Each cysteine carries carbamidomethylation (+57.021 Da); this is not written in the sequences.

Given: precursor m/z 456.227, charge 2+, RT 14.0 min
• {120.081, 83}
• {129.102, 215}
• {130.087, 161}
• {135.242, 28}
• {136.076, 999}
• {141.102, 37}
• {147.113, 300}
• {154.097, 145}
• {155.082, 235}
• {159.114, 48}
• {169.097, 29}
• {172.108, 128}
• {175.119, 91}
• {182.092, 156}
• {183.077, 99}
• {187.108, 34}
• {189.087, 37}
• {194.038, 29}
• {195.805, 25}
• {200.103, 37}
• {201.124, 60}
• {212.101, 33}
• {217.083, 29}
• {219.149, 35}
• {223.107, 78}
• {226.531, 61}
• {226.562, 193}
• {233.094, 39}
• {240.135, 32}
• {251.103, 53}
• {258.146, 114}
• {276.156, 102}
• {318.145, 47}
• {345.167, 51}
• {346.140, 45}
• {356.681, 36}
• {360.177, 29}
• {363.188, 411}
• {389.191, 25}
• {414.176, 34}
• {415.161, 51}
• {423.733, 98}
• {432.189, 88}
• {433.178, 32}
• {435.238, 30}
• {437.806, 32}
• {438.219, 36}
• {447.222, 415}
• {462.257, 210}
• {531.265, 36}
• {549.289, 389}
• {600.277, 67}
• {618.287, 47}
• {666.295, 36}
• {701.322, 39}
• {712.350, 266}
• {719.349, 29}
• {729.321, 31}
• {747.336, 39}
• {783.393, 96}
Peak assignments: 147.113 is y1; 276.156 is y2; 363.188 is y3; 462.257 is y4; 549.289 is y5; 712.350 is y6; 356.681 is y6^2+; 783.393 is y7; 200.103 is b2; 129.102 is y1-18; 130.087 is y1-17; 258.146 is y2-18; 182.092 is b2-18; 183.077 is b2-17; 346.140 is b3-17; 432.189 is b4-18; 433.178 is b4-17; 618.287 is b6-18; 747.336 is b7-18; 172.108 is a2; 447.222 is parent-18^2+; 159.114 is internal SV-28; 169.097 is internal SV-18; 187.108 is internal SV; 189.087 is internal SE-28; 217.083 is internal SE; 223.107 is internal YS-28; 233.094 is internal YS-18; 251.103 is internal YS; 136.076 is Y immonium
Top hit: QAYSVSEK
Estimated confidence: 99%
Not ruled out: none in contention
PTMs: none; Chemical formula: C39H62N10O15; Bond coverage: 7 of 7; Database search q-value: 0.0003; From protein: Large ribosomal subunit protein uL4 C-terminal domain-containing protein (FOMPIDRAFT_1023167, S8EEW2); Measured neutral mass: 910.439 Da; Residues the ladder does not order: none

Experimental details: Sample: Fomitopsis pinicola. For digestion, trypsin was used. Instrument: Orbitrap Exploris 480.